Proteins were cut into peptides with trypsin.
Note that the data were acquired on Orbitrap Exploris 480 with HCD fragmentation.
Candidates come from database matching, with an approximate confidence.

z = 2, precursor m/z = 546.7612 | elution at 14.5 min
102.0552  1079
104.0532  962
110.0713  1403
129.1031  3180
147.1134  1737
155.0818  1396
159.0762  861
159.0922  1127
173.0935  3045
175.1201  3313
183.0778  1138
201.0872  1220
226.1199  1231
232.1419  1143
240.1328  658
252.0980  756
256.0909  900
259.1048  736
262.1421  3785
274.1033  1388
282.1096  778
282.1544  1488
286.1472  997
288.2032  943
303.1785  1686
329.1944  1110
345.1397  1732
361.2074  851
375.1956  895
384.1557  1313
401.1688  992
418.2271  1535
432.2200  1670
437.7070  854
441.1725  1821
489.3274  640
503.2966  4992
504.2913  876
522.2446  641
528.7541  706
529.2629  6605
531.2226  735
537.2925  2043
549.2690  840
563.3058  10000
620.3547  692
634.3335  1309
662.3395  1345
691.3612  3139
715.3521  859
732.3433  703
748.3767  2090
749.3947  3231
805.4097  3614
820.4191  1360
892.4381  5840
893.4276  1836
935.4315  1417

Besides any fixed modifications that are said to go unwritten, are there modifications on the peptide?
None to report.

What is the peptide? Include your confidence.
1) EASGGGMGTLGR, probability 99%

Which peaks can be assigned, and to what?
ion	m/z
a_1	102.06
imm M	104.05
a_2	173.09
y_1	175.12
b_2-H2O	183.08
b_2	201.09
y_2	232.14
internal SGGG	259.10
b_4	345.14
b_5-H2O	384.16
y_10-H2O 2+	437.71
b_6-H2O	441.17
y_5	503.30
y_6	634.33
y_7	691.36
y_8	748.38
y_9	805.41
y_10	892.44
Probably co-isolated: ASDAWPHGPR (2+), giving b_2 159.08, b_3 274.10, y_3 329.19, b_5 531.22, y_5 563.31